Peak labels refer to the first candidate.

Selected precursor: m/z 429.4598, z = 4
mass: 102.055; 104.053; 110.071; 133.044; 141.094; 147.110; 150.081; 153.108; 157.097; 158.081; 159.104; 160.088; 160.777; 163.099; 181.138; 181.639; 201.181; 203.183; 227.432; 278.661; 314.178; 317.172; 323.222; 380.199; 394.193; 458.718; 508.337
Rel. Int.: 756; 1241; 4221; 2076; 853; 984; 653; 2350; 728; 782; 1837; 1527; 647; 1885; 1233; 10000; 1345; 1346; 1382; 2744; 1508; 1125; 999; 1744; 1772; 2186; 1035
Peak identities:
y2 508.337
b2++ 278.661
b3++ 314.178
b4++ 394.193
b5++ 458.718
imm E 102.055
imm M 104.053
imm H 110.071
imm C(cam) 133.044
Peptide: (itraq8)-NHAC(cam)EMC(cam)GK(itraq8) (prob. 98%)
Mods: an iTRAQ 8-plex tag on the N-terminus, carbamidomethylation on C4, carbamidomethylation on C7 and an iTRAQ 8-plex tag on K9; Elemental formula: C55[13C]14H115N21[15N]2O21S3; Error: -6.4 ppm; Share of listed intensity explained: 36%; Cleavages seen: 5 of 8

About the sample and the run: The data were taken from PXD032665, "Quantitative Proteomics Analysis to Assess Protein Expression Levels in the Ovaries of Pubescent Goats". The specimen is from Capra hircus. Sample details: strain: Anhui white goat; material: ovary; itraq mix: prepubertal and pubertal ovaries. Proteins were digested with trypsin. Analysis was carried out on Q Exactive HF.